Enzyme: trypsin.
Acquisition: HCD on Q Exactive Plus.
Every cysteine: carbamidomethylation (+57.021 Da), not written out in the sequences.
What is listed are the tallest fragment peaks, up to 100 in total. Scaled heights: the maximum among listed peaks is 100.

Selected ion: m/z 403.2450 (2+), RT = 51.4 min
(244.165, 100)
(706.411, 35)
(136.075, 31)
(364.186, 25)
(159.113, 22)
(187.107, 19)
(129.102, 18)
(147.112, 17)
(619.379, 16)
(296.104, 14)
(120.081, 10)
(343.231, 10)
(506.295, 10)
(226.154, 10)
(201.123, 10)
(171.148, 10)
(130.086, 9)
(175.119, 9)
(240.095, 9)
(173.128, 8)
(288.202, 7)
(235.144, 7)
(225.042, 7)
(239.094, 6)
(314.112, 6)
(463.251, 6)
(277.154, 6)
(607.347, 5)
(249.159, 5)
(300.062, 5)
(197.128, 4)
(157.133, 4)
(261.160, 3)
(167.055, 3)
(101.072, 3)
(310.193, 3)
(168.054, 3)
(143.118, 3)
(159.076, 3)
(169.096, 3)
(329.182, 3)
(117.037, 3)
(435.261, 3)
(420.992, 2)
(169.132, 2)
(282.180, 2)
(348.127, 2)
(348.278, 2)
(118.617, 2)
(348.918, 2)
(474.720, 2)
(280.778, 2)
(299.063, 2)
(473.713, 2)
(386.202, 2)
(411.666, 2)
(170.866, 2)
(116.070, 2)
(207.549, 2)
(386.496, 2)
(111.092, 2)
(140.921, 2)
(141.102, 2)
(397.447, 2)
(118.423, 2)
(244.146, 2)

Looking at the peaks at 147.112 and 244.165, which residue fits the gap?
The spacing comes out at 97.053. That corresponds to proline (P), residue mass 97.053.

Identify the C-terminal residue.
K (lysine).

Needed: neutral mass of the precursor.
804.475 Da; that is (m/z − 1.00728) times 2.

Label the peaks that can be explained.
  147.112 y1 +K
  244.165 y2 +P
  343.231 y3 +V
  506.295 y4 +Y
  619.379 y5 +L
  310.193 y5^2
  706.411 y6 +S
  187.107 b2 +VS
  463.251 b4 +LY
  129.102 y1-H2O
  130.086 y1-NH3
  226.154 y2-H2O
  169.096 b2-H2O
  282.180 b3-H2O
  159.113 a2
  435.261 a4
  169.132 internal VP-CO
  173.128 internal SL-CO
  197.128 internal VP
  201.123 internal SL
  249.159 internal LY-CO
  277.154 internal LY
  364.186 internal SLY
  136.075 imm Y

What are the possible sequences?
VSLYVPK
Reliability: almost certain